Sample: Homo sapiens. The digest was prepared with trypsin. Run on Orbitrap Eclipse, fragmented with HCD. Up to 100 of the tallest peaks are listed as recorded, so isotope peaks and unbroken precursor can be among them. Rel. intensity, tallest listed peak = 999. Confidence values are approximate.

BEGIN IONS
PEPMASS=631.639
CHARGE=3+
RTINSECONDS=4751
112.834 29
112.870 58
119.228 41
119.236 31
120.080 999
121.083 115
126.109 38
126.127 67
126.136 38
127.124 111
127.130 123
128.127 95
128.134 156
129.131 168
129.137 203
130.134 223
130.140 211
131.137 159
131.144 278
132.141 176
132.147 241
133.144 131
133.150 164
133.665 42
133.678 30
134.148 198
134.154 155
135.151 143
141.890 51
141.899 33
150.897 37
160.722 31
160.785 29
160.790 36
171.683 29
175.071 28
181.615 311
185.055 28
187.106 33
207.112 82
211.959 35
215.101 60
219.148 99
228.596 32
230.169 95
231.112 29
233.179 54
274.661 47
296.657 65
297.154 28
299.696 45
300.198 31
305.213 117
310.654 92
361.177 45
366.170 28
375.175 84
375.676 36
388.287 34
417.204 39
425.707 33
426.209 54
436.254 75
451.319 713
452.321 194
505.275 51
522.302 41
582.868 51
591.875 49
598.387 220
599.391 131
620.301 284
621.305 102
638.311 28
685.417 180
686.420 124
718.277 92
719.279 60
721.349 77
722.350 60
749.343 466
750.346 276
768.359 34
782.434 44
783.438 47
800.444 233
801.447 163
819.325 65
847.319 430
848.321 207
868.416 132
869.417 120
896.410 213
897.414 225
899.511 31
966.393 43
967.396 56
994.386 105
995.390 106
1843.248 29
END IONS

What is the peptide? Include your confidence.
[TMTpro]-MS[Phospho]DEFVDSFK[TMTpro]
Estimated confidence: high, 99%

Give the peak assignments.
mz,ion
120.080,imm. F
121.083,imm. F+i
126.127,tag reporter
126.136,tag reporter
127.124,tag reporter
127.130,tag reporter
128.127,tag reporter
128.134,tag reporter
129.131,tag reporter
129.137,tag reporter
130.134,tag reporter
130.140,tag reporter
131.137,tag reporter
131.144,tag reporter
132.141,tag reporter
132.147,tag reporter
133.144,tag reporter
133.150,tag reporter
134.148,tag reporter
134.154,tag reporter
135.151,tag reporter
187.106,int. VD-CO
215.101,int. VD
299.696,y2(2+)
300.198,y2(2+)+i
305.213,intact tag
436.254,b1
451.319,y1
452.321,y1+i
505.275,b2-H3PO4
598.387,y2
599.391,y2+i
620.301,b3-H3PO4
621.305,b3-H3PO4+i
685.417,y3
686.420,y3+i
718.277,b3
719.279,b3+i
749.343,b4-H3PO4
750.346,b4-H3PO4+i
782.434,y4-H2O
800.444,y4
801.447,y4+i
819.325,a4
847.319,b4
848.321,b4+i
896.410,b5-H3PO4
897.414,b5-H3PO4+i
899.511,y5
966.393,a5
994.386,b5
995.390,b5+i

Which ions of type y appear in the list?
y1, y2, y3, y4 and y5.

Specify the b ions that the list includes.
b1, b3, b4 and b5.

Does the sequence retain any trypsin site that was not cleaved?
Zero missed sites.

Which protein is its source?
Bcl2-associated agonist of cell death (BAD, Q92934), residues 117 to 126.